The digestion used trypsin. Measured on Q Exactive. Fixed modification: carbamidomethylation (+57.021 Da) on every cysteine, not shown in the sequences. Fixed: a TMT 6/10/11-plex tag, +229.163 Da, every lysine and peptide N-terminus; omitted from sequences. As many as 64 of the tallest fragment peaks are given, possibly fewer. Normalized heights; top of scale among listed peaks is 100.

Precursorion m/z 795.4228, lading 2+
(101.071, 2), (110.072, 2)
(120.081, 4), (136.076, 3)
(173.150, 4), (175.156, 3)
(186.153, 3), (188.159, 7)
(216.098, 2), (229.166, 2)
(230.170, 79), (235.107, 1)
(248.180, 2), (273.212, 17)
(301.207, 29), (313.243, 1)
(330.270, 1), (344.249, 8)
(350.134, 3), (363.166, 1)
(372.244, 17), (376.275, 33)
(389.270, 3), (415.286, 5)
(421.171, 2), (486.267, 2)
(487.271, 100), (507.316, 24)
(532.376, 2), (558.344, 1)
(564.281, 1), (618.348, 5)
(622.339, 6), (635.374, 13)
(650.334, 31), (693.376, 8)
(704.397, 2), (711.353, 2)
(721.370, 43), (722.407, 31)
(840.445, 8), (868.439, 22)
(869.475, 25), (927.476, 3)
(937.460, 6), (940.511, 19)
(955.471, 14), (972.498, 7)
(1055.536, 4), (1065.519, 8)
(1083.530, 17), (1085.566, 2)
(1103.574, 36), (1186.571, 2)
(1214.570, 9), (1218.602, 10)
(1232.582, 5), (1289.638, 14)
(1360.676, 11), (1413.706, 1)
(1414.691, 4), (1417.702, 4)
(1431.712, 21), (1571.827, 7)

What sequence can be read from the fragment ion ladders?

The precursor, m/z 795.4228 with charge state 2+, has neutral mass 1588.831 Da.

y series, read from the C-terminus, beginning at water plus a proton (19.018):
y1 376.275: +357.257 = K(+229.16)
y2 507.316: +131.041 = M
y3 635.374: +128.058 = Q
y4 722.407: +87.033 = S
y5 869.475: +147.068 = F
y6 940.511: +71.036 = A
y7 1103.574: +163.063 = Y
y8 1218.602: +115.028 = D
y9 1289.638: +71.036 = A
Gap from the last y ion to MH+: 300.20 = A with the terminal +229.16

b ladder, read from the N-terminal end, beginning with a proton (1.007):
b1 301.207: +300.200 = A with the terminal +229.16
b2 372.244: +71.037 = A
b3 487.271: +115.027 = D
b4 650.334: +163.063 = Y
b5 721.370: +71.036 = A
b6 868.439: +147.069 = F
b7 955.471: +87.032 = S
b8 1083.530: +128.059 = Q
b9 1214.570: +131.040 = M
From: last b ion; to: whole peptide (MH+ - H2O); difference: 357.26 = K(+229.16)

The sequence assigned to this spectrum is AADYAFSQMK, and its computed mass is 1588.833 Da.

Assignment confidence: 99%
Peak identities:
- 101.071: Imm-Q
- 120.081: Imm-F
- 136.076: Imm-Y
- 216.098: int SQ
- 230.170: intact tag
- 235.107: int YA
- 273.212: a1
- 301.207: b1
- 344.249: a2
- 350.134: int ADY
- 363.166: int FSQ
- 372.244: b2
- 376.275: y1
- 421.171: int ADYA
- 487.271: b3
- 507.316: y2
- 618.348: y3-NH3
- 622.339: a4
- 635.374: y3
- 650.334: b4
- 693.376: a5
- 704.397: y4-H2O
- 721.370: b5
- 722.407: y4
- 840.445: a6
- 868.439: b6
- 869.475: y5
- 927.476: a7
- 937.460: b7-H2O
- 940.511: y6
- 955.471: b7
- 1055.536: a8
- 1065.519: b8-H2O
- 1083.530: b8
- 1085.566: y7-H2O
- 1103.574: y7
- 1186.571: a9
- 1214.570: b9
- 1218.602: y8
- 1289.638: y9